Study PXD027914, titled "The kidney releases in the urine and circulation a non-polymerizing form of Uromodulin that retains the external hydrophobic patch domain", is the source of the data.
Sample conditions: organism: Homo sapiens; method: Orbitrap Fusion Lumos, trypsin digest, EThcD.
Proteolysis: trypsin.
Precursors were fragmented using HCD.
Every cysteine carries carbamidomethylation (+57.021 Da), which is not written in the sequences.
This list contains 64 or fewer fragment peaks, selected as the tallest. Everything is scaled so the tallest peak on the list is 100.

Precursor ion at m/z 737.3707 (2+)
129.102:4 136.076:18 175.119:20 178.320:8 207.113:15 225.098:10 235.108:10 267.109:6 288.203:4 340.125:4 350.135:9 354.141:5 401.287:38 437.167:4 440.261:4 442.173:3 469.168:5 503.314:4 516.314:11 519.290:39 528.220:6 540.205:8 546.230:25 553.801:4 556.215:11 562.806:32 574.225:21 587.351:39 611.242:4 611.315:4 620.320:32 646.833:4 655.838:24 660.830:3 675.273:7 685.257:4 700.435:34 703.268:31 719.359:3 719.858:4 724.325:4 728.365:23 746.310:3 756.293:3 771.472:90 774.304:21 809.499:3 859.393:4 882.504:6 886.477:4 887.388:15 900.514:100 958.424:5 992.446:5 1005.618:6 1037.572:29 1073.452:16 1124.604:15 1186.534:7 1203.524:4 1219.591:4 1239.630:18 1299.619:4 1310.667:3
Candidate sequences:
1) YADSHEAIADLLR (prob. 0.99)
PTMs: none | Calculated monoisotopic mass: 1472.7260 Da | Mass error: +0.6 ppm | Share of listed intensity explained: 92% | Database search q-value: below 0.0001 | Precursor neutral mass: 1472.727 Da | Order taken from the database: none
Annotated peaks:
ion	m/z
imm Y	136.076
y1	175.119
a2	207.113
int(SH)	225.098
b2	235.108
int(HE)	267.109
y2	288.203
int(DSH)	340.125
b3	350.135
int(SHE)	354.141
y3	401.287
b4	437.167
int(DSHE)	469.168
y4	516.314
y9²⁺	519.290
b10-H2O²⁺	528.220
a5	546.230
y10-H2O²⁺	553.801
b5-H2O	556.215
y10²⁺	562.806
b5	574.225
y5	587.351
y11-H2O²⁺	611.315
y11²⁺	620.320
y12-H2O²⁺	646.833
y12²⁺	655.838
a6	675.273
b6-H2O	685.257
y6	700.435
b6	703.268
prec-H2O²⁺	728.365
a7	746.310
b7-H2O	756.293
y7	771.472
b7	774.304
a8	859.393
y8-H2O	882.504
b8	887.388
y8	900.514
b9	958.424
y9	1037.572
b10	1073.452
y10	1124.604
b11	1186.534
y11	1239.630
b12	1299.619
y12	1310.667